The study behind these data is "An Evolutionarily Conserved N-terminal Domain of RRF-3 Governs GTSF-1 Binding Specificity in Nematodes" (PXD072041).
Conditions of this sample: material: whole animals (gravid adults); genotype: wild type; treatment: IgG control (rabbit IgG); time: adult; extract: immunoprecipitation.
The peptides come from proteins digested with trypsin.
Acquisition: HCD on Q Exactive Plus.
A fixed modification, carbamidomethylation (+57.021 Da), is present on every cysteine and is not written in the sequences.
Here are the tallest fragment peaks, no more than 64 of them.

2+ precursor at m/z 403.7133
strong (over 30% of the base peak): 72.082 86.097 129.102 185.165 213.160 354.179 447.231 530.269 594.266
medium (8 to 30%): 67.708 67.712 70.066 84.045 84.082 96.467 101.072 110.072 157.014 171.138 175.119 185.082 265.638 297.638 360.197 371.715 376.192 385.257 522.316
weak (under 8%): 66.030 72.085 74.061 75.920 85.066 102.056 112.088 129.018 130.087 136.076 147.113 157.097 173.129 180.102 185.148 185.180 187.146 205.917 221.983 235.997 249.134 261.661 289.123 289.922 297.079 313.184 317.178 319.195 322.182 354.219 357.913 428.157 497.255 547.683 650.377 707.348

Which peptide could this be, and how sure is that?
VIM[+15.9949]ASNR, probability 90%

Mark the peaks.
y1 = 175.12 | y3 = 376.19 | y4 = 447.23 | y5 = 594.27 | y5^2 = 297.64 | y6 = 707.35 | y6^2 = 354.18 | b2 = 213.16 | b3 = 360.20 | y5-CH4SO = 530.27 | y5-CH4SO^2 = 265.64 | y5-NH3^2 = 289.12 | y6-CH4SO^2 = 322.18 | a2 = 185.17 | parent-CH4SO^2 = 371.72 | immonium V = 72.08 | immonium L/I = 86.10 | immonium R-NH3 = 112.09

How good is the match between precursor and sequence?
Theoretical m/z 403.7131; mass error +0.5 ppm.

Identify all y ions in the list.
y1, y3, y4, y5 and y6.

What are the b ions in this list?
b2 and b3.

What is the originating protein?
Protein CBG21508 (sec-61.a, A8Y0A0, Caenorhabditis briggsae), residues 67 to 73 (other genes whose proteins hold it: 2).